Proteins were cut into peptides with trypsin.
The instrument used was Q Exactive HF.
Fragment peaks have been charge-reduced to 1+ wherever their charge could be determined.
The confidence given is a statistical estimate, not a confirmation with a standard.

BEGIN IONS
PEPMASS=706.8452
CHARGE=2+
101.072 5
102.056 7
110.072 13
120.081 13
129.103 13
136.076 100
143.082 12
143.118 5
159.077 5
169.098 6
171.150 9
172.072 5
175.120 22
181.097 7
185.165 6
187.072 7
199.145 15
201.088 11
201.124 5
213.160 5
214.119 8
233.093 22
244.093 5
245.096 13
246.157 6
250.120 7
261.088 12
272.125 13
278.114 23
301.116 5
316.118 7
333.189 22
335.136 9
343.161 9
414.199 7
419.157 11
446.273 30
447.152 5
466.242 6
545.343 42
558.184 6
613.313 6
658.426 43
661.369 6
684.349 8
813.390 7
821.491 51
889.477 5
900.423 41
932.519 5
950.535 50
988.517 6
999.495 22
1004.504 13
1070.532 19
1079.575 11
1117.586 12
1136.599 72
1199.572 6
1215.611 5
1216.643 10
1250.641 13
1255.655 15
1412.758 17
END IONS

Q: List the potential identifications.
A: {"AAAEAVSEAFGFSR": "99%"}

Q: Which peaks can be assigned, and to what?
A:
102.056 → imm E
120.081 → imm F
143.082 → b2
175.120 → y1
214.119 → b3
343.161 → b4
414.199 → b5
466.242 → y4
613.313 → y5
684.349 → y6
813.390 → y7
900.423 → y8
999.495 → y9
1070.532 → y10
1199.572 → y11

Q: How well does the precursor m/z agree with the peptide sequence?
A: Computed m/z 706.8439, giving +1.9 ppm error.

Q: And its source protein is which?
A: tetrahydrofolate synthase (fgs, A0ABY3Z699), residues 406 to 419.

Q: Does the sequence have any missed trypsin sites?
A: Zero missed sites.

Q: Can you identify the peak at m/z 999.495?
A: What appears at m/z 999.495 is y9, namely the last 9 residues (VSEAFGFSR), charge 1+.